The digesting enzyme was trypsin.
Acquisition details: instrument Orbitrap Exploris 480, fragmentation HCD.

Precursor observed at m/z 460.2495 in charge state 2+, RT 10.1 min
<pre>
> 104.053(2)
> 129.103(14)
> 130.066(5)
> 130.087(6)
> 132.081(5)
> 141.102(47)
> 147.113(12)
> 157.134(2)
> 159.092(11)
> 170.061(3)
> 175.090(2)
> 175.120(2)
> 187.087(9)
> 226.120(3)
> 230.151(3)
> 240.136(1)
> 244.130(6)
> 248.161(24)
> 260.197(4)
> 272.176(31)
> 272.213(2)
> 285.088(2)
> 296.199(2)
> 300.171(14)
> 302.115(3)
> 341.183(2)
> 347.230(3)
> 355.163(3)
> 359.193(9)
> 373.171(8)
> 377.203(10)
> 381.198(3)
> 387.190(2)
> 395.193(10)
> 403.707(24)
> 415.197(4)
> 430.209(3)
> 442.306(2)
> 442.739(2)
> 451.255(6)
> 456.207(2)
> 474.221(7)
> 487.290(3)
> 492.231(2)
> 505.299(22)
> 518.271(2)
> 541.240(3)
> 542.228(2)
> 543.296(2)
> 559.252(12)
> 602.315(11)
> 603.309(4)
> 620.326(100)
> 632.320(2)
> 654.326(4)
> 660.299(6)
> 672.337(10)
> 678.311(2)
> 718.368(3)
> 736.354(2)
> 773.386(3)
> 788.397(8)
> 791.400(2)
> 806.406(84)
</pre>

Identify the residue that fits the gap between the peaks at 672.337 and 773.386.
The gap equals 101.049 and corresponds to threonine (T), which has a residue mass of 101.048.

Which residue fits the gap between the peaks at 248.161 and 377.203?
The residue mass of glutamate (E) is 129.043, which matches the gap of 129.042.

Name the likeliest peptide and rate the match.
LWDKETK (confidence 99%)

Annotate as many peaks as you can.
y1-H2O 129.103
y1-NH3 130.087
y1 147.113
W immonium 159.092
y2-H2O 230.151
DK internal 244.130
y2 248.161
a2 272.176
b2 300.171
WD internal 302.115
DKE-H2O internal 355.163
y3-H2O 359.193
DKE internal 373.171
y3 377.203
y6-NH3++ 395.193
y6++ 403.707
b3 415.197
WDK internal 430.209
DKET internal 474.221
y4-H2O 487.290
y4 505.299
b4 543.296
WDKE internal 559.252
y5-H2O 602.315
y5 620.326
b5-H2O 654.326
b5 672.337
b6 773.386
y6-H2O 788.397
y6 806.406

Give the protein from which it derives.
Phosphoribosylaminoimidazole-succinocarboxamide synthase (purC, Q6LZT3, Methanococcus maripaludis), residues 210 to 216.

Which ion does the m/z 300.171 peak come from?
m/z: 300.171 | Ion: b2 | Description: the first 2 residues (LW), charge 1+

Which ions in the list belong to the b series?
b2, b3, b4, b5 and b6.

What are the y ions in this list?
y1, y2, y3, y4, y5 and y6.